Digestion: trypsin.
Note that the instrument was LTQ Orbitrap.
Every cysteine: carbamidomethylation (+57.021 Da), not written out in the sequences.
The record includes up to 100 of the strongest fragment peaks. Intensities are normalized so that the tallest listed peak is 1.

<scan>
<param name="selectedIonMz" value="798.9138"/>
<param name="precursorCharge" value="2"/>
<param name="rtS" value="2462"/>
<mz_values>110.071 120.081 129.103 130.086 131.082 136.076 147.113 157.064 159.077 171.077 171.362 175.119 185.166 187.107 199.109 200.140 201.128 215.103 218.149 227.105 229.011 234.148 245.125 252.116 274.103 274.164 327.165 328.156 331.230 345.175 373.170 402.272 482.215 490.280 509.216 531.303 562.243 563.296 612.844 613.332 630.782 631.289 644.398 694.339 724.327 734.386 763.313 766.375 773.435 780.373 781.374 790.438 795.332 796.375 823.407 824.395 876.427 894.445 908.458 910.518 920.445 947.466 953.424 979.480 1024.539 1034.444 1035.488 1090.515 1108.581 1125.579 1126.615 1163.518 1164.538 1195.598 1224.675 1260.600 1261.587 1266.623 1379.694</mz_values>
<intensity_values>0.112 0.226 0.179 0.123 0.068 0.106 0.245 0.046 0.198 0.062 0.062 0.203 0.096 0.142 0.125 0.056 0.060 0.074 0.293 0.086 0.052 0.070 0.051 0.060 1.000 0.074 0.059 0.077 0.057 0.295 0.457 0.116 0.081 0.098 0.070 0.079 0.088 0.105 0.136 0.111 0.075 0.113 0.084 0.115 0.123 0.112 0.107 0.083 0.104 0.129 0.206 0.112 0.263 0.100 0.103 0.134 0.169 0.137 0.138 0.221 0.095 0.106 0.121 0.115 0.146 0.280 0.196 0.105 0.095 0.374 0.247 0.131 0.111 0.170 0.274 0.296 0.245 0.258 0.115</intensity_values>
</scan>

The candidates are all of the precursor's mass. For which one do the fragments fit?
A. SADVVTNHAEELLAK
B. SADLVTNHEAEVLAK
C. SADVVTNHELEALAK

Choice C, SADVVTNHELEALAK. Matched b and y ions stand at 14 for A, 6 for B and 17 for C.

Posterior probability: 99%
Fragment ions: immonium H 110.071; y1-H2O 129.103; y1-NH3 130.086; a2 131.082; y1 147.113; b2 159.077; y2-H2O 200.140; y2 218.149; b3 274.103; y3 331.230; a4 345.175; b4 373.170; y4 402.272; y10²⁺ 563.296; y11²⁺ 612.844; y6 644.398; y7 773.435; b8 824.395; b9 953.424; y9 1024.539; y10-NH3 1108.581; y10 1125.579; y11 1224.675; b13 1379.694